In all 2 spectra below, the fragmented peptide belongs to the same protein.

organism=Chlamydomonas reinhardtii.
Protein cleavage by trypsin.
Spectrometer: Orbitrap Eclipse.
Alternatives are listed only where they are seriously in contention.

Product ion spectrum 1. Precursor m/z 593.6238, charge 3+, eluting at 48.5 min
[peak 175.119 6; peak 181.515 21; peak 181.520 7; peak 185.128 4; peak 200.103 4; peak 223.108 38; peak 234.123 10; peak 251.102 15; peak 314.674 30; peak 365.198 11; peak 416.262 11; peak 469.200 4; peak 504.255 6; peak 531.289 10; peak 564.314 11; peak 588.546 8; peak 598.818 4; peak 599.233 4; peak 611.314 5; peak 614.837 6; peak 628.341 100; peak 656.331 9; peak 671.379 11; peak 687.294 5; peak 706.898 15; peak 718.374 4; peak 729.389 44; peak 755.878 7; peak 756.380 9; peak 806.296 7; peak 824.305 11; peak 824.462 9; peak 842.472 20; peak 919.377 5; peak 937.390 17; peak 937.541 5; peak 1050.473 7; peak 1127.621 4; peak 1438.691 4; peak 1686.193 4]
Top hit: SYAQDDSGLLTPDQLR (confident)
Assignments: [(175.12, "y1"), (200.10, "internal AQ"), (223.11, "a2"), (251.10, "b2"), (314.67, "y5++"), (365.20, "y6++"), (416.26, "y3"), (531.29, "y4"), (598.82, "y11-H2O++"), (611.31, "y5-NH3"), (628.34, "y5"), (656.33, "y12-H2O++"), (729.39, "y6"), (755.88, "y14-H2O++"), (756.38, "y14-H2O++ isotope"), (806.30, "b8-H2O"), (824.31, "b8"), (824.46, "y7-H2O"), (842.47, "y7"), (919.38, "b9-H2O"), (937.39, "b9"), (937.54, "y8-H2O"), (1050.47, "b10")]

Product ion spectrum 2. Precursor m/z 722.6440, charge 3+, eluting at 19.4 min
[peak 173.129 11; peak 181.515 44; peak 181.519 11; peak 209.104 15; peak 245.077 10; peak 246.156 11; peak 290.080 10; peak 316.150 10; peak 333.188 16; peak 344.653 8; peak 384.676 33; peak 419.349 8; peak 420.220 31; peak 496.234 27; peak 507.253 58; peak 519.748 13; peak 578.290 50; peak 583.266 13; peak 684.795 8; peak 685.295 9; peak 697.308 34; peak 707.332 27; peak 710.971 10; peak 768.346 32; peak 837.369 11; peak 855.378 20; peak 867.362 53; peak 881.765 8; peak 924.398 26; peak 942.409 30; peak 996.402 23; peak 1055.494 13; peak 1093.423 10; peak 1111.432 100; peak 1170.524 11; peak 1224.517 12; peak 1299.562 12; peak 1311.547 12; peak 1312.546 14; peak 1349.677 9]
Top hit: HAMGVSNASSIDEC(cam)EASSSAR (confident)
Assignments: [(209.10, "b2"), (245.08, "internal DE"), (246.16, "y2"), (290.08, "internal EC(cam)"), (316.15, "internal SID"), (333.19, "y3"), (384.68, "b8++"), (420.22, "y4"), (496.23, "b5"), (507.25, "y5"), (578.29, "y6"), (583.27, "b6"), (697.31, "b7"), (707.33, "y7"), (768.35, "b8"), (837.37, "b9-H2O"), (855.38, "b9"), (867.36, "y8"), (924.40, "b10-H2O"), (942.41, "b10"), (996.40, "y9"), (1055.49, "b11"), (1093.42, "y10-H2O"), (1111.43, "y10"), (1170.52, "b12"), (1224.52, "y11"), (1299.56, "b13"), (1311.55, "y12"), (1312.55, "y12 isotope")]

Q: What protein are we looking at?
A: EF-hand domain-containing protein (CHLRE_01g051050v5, A8HNF2).

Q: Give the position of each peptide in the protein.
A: HAMGVSNASSIDECEASSSAR (18-38), SYAQDDSGLLTPDQLR (96-111).

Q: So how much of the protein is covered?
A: The covered part amounts to 37 of 758 residues (5%).